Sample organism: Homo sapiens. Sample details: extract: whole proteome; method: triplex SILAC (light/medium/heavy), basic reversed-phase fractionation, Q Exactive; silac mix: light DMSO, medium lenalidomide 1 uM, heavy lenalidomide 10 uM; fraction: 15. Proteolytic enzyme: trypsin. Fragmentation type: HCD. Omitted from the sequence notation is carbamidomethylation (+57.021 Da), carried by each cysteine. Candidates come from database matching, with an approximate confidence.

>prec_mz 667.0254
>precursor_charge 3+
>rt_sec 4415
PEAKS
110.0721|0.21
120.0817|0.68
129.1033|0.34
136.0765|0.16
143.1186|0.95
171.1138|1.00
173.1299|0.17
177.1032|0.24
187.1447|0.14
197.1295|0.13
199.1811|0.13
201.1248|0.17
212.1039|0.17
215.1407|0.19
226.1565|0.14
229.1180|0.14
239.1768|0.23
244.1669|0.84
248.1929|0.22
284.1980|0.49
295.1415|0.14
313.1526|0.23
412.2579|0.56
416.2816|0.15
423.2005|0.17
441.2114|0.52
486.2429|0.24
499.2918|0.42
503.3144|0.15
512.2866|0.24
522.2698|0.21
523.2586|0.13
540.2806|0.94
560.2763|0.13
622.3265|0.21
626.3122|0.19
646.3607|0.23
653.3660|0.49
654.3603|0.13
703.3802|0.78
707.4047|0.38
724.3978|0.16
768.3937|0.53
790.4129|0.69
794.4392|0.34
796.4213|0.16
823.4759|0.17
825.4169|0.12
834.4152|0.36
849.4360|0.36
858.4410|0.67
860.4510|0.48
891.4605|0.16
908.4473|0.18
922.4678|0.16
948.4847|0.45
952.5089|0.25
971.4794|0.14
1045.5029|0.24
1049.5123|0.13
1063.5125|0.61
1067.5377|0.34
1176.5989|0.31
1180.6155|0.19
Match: GLLPGGTQVLDGTSGFSPAPK [firm, 99%]
Monoisotopic mass: 1998.0422 Da; Protein: Cyclin-L2 (CCNL2, Q96S94); Position in protein: 314-334; Species: Homo sapiens; Order taken from the database: G1-L2, P4-Q8, P18-A19, P20-K21
Peaks accounted for:
| m/z | ion |
|---|---|
| 120.0817 | imm(F) |
| 129.1033 | y1-H2O |
| 143.1186 | a2 |
| 171.1138 | b2 |
| 201.1248 | LD-CO internal |
| 212.1039 | PGG internal |
| 226.1565 | y2-H2O |
| 229.1180 | LD internal |
| 244.1669 | y2 |
| 284.1980 | b3 |
| 313.1526 | PGGT internal |
| 412.2579 | y4 |
| 441.2114 | PGGTQ internal |
| 499.2918 | y5 |
| 523.2586 | y11-H2O++ |
| 540.2806 | PGGTQV internal |
| 646.3607 | y6 |
| 703.3802 | y7 |
| 724.3978 | b8 |
| 790.4129 | y8 |
| 823.4759 | b9 |
| 849.4360 | y18-H2O++ |
| 858.4410 | y18++ |
| 891.4605 | y9 |
| 948.4847 | y10 |
| 1045.5029 | y11-H2O |
| 1063.5125 | y11 |
| 1176.5989 | y12 |